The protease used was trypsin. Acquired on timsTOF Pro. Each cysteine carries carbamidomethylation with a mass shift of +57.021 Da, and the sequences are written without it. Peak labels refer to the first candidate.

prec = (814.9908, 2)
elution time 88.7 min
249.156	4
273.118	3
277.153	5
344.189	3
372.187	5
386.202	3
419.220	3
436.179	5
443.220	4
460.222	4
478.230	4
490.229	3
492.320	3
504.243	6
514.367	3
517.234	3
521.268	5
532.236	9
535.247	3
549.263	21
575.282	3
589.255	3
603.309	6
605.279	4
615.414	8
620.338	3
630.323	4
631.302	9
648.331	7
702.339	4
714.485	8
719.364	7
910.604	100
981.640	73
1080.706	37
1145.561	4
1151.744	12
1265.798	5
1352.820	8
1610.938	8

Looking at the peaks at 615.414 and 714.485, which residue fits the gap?
The gap equals 99.071 and corresponds to valine (V), which has a residue mass of 99.068.

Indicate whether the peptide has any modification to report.
No, none.

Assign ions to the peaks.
[(249.156, "a2"), (273.118, "internal SNA"), (277.153, "b2"), (372.187, "internal SNAV"), (386.202, "internal LSNA"), (478.230, "b4"), (514.367, "y4"), (521.268, "a5"), (532.236, "b5-17"), (549.263, "b5"), (615.414, "y5"), (620.338, "a6"), (630.323, "b6-18"), (631.302, "b6-17"), (648.331, "b6"), (702.339, "b7-17"), (714.485, "y6"), (719.364, "b7"), (910.604, "y8"), (981.640, "y9"), (1080.706, "y10"), (1151.744, "y11"), (1352.820, "y13")]

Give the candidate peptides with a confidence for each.
YLSNAVAPVVTILIR (secure, 99%)

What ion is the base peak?
Identity of m/z 910.604: y8 - the last 8 residues (PVVTILIR), charge 1+.

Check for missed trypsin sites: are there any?
No site was missed.

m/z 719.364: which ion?
That's b7 at m/z 719.364, in other words the first 7 residues (YLSNAVA), charge 1+.